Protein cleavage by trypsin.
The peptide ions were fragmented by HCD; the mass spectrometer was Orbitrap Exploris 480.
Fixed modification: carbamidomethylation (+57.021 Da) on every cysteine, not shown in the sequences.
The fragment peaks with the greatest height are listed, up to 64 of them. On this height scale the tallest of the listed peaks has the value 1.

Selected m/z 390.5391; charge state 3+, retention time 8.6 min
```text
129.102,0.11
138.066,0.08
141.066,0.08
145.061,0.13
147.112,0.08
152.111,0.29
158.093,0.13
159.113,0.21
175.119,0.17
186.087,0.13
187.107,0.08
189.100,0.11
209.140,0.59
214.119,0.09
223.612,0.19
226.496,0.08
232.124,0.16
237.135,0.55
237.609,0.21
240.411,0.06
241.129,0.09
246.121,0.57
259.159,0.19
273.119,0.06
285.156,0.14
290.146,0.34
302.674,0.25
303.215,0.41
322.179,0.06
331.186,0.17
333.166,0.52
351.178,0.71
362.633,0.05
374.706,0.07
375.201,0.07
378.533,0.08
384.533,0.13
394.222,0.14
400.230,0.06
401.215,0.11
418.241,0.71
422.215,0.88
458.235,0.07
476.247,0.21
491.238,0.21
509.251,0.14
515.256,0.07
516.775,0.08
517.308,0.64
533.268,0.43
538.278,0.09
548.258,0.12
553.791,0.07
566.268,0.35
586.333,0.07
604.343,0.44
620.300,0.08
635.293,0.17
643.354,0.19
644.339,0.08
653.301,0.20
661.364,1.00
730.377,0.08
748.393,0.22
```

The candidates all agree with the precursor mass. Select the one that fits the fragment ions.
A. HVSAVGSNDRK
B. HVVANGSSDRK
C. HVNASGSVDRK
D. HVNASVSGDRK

Pick C, HVNASGSVDRK. Ion types: b and y; matched: 6 for A, 7 for B, 19 for C and 13 for D.

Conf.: 0.99
Assigned peaks: 147.112 (y1) | 303.215 (y2) | 152.111 (y2^2) | 418.241 (y3) | 517.308 (y4) | 259.159 (y4^2) | 604.343 (y5) | 302.674 (y5^2) | 661.364 (y6) | 331.186 (y6^2) | 748.393 (y7) | 374.706 (y7^2) | 516.775 (y10^2) | 237.135 (b2) | 351.178 (b3) | 422.215 (b4) | 509.251 (b5) | 566.268 (b6) | 653.301 (b7) | 129.102 (y1-18) | 400.230 (y3-18) | 401.215 (y3-17) | 586.333 (y5-18) | 643.354 (y6-18) | 644.339 (y6-17) | 322.179 (y6-18^2) | 730.377 (y7-18) | 458.235 (y9-18^2) | 333.166 (b3-18) | 491.238 (b5-18) | 246.121 (b5-18^2) | 548.258 (b6-18) | 635.293 (b7-18) | 209.140 (a2) | 394.222 (a4) | 384.533 (parent-18^3) | 145.061 (int SG) | 158.093 (int NA-28) | 159.113 (int SV-28) | 186.087 (int NA) | 187.107 (int SV) | 214.119 (int VN) | 273.119 (int NAS) | 285.156 (int VNA)